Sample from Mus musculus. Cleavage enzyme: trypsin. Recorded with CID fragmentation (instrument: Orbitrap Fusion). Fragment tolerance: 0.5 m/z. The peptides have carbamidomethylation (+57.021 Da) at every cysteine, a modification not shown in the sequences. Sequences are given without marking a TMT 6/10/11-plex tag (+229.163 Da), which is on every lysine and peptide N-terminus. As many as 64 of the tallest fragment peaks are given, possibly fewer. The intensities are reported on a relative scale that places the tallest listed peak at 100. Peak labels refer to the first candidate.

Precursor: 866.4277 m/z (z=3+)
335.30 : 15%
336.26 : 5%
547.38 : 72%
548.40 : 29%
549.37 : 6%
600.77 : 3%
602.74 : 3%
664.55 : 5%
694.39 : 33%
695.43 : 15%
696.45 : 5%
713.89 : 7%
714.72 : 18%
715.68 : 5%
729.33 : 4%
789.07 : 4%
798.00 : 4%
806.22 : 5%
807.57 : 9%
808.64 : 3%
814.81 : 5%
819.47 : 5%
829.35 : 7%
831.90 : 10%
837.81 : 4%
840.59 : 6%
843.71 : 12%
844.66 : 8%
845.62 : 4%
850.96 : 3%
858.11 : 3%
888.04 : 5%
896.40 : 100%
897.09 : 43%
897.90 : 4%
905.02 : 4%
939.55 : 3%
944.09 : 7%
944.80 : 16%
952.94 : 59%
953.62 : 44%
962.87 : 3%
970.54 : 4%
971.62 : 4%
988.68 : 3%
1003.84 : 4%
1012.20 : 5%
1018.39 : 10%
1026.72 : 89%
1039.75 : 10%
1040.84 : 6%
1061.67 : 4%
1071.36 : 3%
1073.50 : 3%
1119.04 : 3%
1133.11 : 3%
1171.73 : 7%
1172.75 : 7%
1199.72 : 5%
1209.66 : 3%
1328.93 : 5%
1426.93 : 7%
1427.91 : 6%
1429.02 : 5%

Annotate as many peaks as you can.
896.40 b(14)(2+); 547.38 y(4); 952.94 b(15)(2+); 953.62 y(7)-NH3; 694.39 y(5); 548.40 y(4) 13C; 335.30 y(2); 695.43 y(5) 13C; 843.71 b(6); 1039.75 b(8); 807.57 y(6); 1426.93 b(11); 1171.73 y(9); 1427.91 b(11) 13C; 1040.84 b(8) 13C; 1199.72 b(9); 664.55 b(10)(2+); 970.54 y(7); 808.64 y(6) 13C

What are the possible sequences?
{"SLGIENPVCQVSNYLFPDCR": "almost certain, 99%"}

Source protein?
Malonyl-CoA-acyl carrier protein transacylase, mitochondrial (Mcat, Q8R3F5), residues 215 to 234.

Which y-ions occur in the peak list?
y2, y4, y5, y6, y7 and y9.

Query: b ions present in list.
b6, b8, b9, b10, b11, b14 and b15.

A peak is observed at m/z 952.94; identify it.
m/z 952.94: b(15)(2+), the first 15 residues (SLGIENPVCQVSNYL), charge 2+.